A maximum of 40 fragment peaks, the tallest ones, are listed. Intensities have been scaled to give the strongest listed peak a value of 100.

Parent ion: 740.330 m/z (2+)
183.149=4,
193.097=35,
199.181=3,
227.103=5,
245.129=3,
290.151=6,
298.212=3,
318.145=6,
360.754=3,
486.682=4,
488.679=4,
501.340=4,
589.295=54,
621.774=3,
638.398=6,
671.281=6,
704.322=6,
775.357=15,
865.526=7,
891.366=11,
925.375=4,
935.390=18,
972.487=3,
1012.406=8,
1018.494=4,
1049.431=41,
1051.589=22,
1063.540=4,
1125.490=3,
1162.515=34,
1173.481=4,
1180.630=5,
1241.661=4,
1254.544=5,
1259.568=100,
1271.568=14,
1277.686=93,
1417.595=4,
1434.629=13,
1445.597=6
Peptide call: (cam)-YPLNC(cam)ADPTSER
Reliability: 0.85
Mods: carbamidomethylation on the N-terminus and carbamidomethylation on C5
Molecular formula: C61H94N18O23S
Explained intensity: 58%
Backbone bonds with an ion: 7 of 11
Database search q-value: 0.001
Protein match: Tyrosine-protein phosphatase non-receptor type 11 (PTPN11, Q06124)
Location: 100-111
Organism: Homo sapiens
Precursor neutral mass: 1478.645 Da
Order not fixed by the main ion series: P8-R12
Interpreted peaks:
| m/z | ion |
|---|---|
| 589.295 | y5 |
| 704.322 | y6 |
| 775.357 | y7 |
| 935.390 | y8 |
| 1049.431 | y9 |
| 1162.515 | y10 |
| 1259.568 | y11 |
| 318.145 | b2 |
| 891.366 | b7 |
| 621.774 | y11-NH3^2 |
| 193.097 | a1 |
| 290.151 | a2 |
| 671.281 | internal-PLNC(cam)AD |

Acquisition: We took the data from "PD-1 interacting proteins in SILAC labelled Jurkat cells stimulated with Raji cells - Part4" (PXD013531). Sample organism: Homo sapiens. Recorded for this sample: strain: Jurkat T cells with heavy-labelled Raji B cells; material: PD-1-OST affinity-purified complexes from cell lysate; extract: Strep-Tactin affinity purification. Protease: trypsin. Instrument | Orbitrap Fusion Lumos. Processing: isotope clusters collapsed and converted to charge 1; other peaks left as measured.